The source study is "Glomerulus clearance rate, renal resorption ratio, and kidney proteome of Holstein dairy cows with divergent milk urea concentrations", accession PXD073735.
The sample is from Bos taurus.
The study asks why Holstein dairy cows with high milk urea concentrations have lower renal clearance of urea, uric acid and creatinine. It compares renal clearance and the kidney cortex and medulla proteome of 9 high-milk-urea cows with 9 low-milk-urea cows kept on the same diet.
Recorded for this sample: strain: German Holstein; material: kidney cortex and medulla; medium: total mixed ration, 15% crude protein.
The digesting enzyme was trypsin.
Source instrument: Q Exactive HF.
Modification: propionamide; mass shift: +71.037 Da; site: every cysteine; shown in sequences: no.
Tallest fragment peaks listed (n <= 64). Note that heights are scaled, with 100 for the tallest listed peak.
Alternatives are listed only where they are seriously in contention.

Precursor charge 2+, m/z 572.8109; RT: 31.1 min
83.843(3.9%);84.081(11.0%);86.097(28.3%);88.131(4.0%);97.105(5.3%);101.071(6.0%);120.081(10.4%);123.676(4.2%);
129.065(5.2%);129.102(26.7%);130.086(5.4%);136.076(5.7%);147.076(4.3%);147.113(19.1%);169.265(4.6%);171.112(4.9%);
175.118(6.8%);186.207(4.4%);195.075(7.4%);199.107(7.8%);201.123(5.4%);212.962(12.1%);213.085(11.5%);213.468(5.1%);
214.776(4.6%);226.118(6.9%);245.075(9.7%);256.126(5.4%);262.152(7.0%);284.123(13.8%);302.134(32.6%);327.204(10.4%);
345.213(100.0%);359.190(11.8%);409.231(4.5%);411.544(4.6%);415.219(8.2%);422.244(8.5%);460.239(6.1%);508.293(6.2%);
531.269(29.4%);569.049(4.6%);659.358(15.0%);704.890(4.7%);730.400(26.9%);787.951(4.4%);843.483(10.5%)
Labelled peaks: 175.118 is y1 +R, 531.269 is y4 +PQM, 659.358 is y5 +K, 730.400 is y6 +A, 843.483 is y7 +L, 422.244 is y7^2+, 508.293 is y9^2+ +TA, 302.134 is b3 +[Acetyl]-STA, 415.219 is b4 +L, 213.085 is b2-18, 284.123 is b3-18, 84.081 is imm K-17, 86.097 is imm L/I, 101.071 is imm Q
First choice: [Acetyl]-STALAKPQMR
How sure: 0.99
Chemical formula: C48H85N15O15S | Precursor error: +0.2 ppm | Explained intensity: 39% | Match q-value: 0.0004 | Protein's organism: Bos taurus | Observed mass: 1143.607 Da | Residues the ladder does not order: T2-A3, P7-M9